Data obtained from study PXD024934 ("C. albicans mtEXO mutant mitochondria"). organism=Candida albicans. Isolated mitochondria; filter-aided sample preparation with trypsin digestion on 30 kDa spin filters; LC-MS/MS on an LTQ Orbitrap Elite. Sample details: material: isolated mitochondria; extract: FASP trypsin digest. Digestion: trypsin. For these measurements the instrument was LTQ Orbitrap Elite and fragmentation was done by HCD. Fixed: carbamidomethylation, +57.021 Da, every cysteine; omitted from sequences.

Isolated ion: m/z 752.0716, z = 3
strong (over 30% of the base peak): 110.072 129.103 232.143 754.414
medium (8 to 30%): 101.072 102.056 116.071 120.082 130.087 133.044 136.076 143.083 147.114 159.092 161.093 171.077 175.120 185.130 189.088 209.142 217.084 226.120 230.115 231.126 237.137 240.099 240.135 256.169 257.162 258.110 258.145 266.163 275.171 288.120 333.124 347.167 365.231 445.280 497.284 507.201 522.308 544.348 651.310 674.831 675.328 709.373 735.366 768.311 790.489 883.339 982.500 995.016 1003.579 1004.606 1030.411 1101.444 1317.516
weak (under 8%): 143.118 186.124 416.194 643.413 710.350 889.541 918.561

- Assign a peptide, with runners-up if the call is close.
  KHVEDAVDNDKNVFVVGIQK
Assignment confidence: secure

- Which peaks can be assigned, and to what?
  101.072 imm. Q, 102.056 imm. E, 110.072 imm. H, 120.082 imm. F, 129.103 y1-H2O, 130.087 y1-NH3, 147.114 y1, 256.169 internal VVG, 257.162 y2-H2O, 258.145 y2-NH3, 266.163 b2, 275.171 y2, 365.231 b3, 445.280 y4, 544.348 y5, 643.413 y6, 709.373 y19+++, 790.489 y7, 889.541 y8, 995.016 y18++, 1003.579 y9